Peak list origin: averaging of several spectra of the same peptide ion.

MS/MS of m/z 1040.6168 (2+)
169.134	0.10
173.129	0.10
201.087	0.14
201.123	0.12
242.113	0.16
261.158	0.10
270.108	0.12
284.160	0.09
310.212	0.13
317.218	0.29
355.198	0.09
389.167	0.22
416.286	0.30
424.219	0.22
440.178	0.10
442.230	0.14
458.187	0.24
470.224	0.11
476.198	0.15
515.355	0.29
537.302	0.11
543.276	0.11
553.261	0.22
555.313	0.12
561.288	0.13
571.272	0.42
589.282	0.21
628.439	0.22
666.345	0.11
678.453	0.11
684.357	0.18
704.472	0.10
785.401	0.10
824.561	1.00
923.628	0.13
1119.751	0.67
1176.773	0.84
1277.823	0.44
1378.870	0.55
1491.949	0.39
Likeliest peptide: TSAESILTTGPVVPVIVVK[Acetyl]K
Certainty: high, 98%
PTMs: acetylation on K19; Formula: C95H166N22O29; Share of listed intensity explained: 81%; Bonds covered: 13 of 19; Order not fixed by the main ion series: T1-E4, P11-V12, P14-V15, K19-K20
Fragment ions: 317.218 (y2); 416.286 (y3); 515.355 (y4); 628.439 (y5); 824.561 (y7); 923.628 (y8); 1119.751 (y10); 1176.773 (y11); 1277.823 (y12); 1378.870 (y13); 1491.949 (y14); 389.167 (b4); 476.198 (b5); 589.282 (b6); 242.113 (b3-H2O); 458.187 (b5-H2O); 571.272 (b6-H2O); 684.357 (b7-H2O); 785.401 (b8-H2O); 561.288 (a6); 173.129 (SI-CO internal); 201.087 (AE internal); 201.123 (SI internal); 310.212 (PVI internal); 355.198 (TGPV internal); 678.453 (PVIVVK[Acetyl] internal)

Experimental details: Derived from Escherichia coli. Fragmentation: HCD.